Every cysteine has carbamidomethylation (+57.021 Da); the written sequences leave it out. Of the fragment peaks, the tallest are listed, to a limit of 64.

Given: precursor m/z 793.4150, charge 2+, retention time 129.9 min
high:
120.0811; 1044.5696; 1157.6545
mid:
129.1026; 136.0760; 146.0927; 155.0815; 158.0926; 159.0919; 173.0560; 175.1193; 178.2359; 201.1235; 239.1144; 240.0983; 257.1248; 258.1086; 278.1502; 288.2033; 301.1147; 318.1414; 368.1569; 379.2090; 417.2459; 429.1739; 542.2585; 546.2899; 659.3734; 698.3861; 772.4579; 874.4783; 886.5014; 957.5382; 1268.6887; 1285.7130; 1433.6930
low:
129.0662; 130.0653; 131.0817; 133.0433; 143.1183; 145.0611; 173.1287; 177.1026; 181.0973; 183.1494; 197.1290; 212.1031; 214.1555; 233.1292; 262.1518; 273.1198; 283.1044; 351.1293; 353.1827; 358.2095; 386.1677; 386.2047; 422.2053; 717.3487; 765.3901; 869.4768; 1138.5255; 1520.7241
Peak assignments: 145.0611 [a1], 158.0926 [y1-NH3], 173.0560 [b1], 173.1287 [internal-LS-CO], 175.1193 [y1], 201.1235 [internal-LS], 257.1248 [internal-QQ], 273.1198 [a2], 283.1044 [b2-H2O], 288.2033 [y2], 301.1147 [b2], 386.2047 [internal-LSAN], 417.2459 [y3], 429.1739 [b3], 542.2585 [b4], 546.2899 [y4], 659.3734 [y5], 698.3861 [y12-H2O^2], 772.4579 [y6], 869.4768 [y7-NH3], 886.5014 [y7], 957.5382 [y8], 1044.5696 [y9], 1157.6545 [y10], 1268.6887 [y11-NH3], 1285.7130 [y11]
Candidates, best first:
1. (carb)-EQQLSANIIEELR, 90%
Mods: carbamylation on the N-terminus
Chemical formula: C66H112N20O25
Precursor mass error: +3.0 ppm
Intensity explained: 63%
Backbone bonds with an ion: 12 of 12
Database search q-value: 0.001
From protein: Sushi repeat-containing protein SRPX2 (SRPX2, O60687)
Location: 394-406
Species: Homo sapiens
Order not shown by the fragments: none

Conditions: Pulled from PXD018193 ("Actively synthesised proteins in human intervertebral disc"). Sample from Homo sapiens. The sample: material: nucleus pulposus; treatment: ex vivo explant culture with heavy arginine and lysine in hypoxia (1% oxygen); time: 7 days; medium: arginine- and lysine-free alpha-MEM with 10% dialysed FBS, Arg6 and Lys4. Digestion: trypsin. Fragmentation was carried out by HCD, with Orbitrap Fusion Lumos as the instrument.